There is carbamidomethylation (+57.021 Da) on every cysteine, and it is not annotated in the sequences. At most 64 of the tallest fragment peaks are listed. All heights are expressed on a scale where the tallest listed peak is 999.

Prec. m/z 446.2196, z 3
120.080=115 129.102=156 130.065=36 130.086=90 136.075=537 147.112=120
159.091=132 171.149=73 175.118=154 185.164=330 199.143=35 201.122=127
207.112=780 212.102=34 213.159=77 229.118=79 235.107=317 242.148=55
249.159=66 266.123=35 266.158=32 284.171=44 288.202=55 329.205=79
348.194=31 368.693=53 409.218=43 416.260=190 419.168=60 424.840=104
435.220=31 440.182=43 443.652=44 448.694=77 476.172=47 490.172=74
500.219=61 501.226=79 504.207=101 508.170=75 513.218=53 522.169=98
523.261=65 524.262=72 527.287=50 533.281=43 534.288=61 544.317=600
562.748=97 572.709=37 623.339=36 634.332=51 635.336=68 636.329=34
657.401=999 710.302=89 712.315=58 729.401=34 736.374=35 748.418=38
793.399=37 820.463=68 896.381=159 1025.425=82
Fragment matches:
147.11 → y1
284.17 → y2
710.30 → y5
896.38 → y6
448.69 → y6 2+
1025.43 → y7
513.22 → y7 2+
562.75 → y8 2+
213.16 → b2
129.10 → y1-H2O
130.09 → y1-NH3
440.18 → y6-NH3 2+
504.21 → y7-H2O 2+
185.16 → a2
159.09 → imm(W)
Suggested sequence: LVVEWCEHHK
Match probability: 99%
Next best: none in contention
Mods: only the fixed ones
Formula: C60H89N17O16S
Monoisotopic mass: 1335.6394 Da
Precursor mass error: -1.8 ppm
Explained intensity: 22%
Source protein: Skp1-related protein (skr-15, G5EE88)
Species: Caenorhabditis elegans
Order taken from the database: L1-V2, C6-H8

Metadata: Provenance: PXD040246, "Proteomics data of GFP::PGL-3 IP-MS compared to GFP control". The sample was taken from Caenorhabditis elegans. Sample details: material: embryos; treatment: heat stress (26 °C); extract: GFP-Trap immunoprecipitation. Proteins were cut into peptides with trypsin. The peptide ions were fragmented by HCD; the mass spectrometer was Orbitrap Exploris 480.